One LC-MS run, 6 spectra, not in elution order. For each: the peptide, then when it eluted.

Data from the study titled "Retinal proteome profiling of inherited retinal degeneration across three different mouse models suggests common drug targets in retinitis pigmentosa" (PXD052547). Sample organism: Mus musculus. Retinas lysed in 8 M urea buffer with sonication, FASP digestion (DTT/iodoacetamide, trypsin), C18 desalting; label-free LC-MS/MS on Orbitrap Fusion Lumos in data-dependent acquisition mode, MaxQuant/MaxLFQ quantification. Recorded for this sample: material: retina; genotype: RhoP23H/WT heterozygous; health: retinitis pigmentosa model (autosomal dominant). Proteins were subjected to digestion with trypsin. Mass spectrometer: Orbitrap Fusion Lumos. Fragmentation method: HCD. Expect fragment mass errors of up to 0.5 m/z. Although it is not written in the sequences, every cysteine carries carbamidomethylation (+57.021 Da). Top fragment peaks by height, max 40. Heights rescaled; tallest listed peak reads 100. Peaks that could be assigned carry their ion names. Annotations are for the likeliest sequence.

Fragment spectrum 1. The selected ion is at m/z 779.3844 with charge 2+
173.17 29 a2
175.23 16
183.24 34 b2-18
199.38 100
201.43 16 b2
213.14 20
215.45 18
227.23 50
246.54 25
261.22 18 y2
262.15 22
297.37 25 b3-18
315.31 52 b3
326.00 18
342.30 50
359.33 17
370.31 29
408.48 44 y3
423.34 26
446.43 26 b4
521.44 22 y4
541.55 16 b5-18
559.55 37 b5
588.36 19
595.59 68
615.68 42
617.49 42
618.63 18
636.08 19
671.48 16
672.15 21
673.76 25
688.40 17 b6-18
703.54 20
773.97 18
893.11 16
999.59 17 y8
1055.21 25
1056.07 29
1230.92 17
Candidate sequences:
- VTNMLFSEDLFNK - 99%
tR = 71.0 min

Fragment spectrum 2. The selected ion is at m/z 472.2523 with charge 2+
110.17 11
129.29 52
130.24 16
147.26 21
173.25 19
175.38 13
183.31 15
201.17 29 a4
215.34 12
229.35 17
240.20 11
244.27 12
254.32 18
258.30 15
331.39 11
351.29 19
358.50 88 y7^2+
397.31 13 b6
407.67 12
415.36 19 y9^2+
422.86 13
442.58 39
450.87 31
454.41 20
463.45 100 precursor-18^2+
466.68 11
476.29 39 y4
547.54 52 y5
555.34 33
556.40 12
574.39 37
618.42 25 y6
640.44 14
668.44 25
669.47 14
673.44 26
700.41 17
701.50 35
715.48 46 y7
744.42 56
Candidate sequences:
- GGGGPAATLSR - 99%
tR = 32.6 min

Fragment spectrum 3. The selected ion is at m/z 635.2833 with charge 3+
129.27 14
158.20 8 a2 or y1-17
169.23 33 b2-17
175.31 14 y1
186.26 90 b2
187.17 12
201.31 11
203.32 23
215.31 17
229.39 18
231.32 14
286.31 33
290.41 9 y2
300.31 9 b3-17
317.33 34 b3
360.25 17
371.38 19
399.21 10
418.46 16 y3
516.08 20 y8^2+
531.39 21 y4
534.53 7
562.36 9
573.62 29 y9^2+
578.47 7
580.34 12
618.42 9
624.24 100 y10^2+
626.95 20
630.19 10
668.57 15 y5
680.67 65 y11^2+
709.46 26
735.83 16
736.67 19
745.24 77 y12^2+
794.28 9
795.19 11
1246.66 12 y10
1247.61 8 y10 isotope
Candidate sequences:
- GQMVEITDDCSHLQDR - 99%
tR = 45.0 min

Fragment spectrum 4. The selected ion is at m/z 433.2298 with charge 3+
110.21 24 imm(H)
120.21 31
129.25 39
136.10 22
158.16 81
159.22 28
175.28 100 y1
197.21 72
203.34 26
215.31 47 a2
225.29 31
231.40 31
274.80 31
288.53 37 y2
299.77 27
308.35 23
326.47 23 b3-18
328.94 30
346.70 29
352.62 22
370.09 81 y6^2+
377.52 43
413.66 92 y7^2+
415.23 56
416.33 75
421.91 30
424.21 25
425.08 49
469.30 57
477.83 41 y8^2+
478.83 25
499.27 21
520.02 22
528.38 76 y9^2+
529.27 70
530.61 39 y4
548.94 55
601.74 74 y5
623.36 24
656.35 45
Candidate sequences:
- ELTESHAEIIR - 99%
tR = 37.8 min

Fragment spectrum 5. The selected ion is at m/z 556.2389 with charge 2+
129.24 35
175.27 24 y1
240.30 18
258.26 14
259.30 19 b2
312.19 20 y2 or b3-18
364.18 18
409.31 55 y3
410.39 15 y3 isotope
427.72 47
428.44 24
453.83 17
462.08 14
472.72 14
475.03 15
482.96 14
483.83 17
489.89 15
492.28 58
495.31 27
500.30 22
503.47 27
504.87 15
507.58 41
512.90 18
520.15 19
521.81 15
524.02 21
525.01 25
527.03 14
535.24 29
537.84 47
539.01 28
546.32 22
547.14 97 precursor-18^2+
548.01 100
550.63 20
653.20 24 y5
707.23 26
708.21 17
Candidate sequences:
- EEAEEDPHR - 99%
tR = 27.1 min

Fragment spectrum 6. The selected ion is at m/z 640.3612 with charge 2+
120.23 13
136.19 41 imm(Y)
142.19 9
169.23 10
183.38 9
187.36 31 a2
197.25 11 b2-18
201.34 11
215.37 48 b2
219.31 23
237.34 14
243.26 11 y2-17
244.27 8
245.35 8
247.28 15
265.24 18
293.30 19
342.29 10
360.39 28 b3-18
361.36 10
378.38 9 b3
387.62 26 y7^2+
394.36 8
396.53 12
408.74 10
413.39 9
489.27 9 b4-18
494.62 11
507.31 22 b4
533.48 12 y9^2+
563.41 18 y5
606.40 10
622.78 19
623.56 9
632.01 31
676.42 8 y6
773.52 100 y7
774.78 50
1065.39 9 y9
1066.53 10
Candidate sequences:
- ITYEPITTTLK - 99%
tR = 53.8 min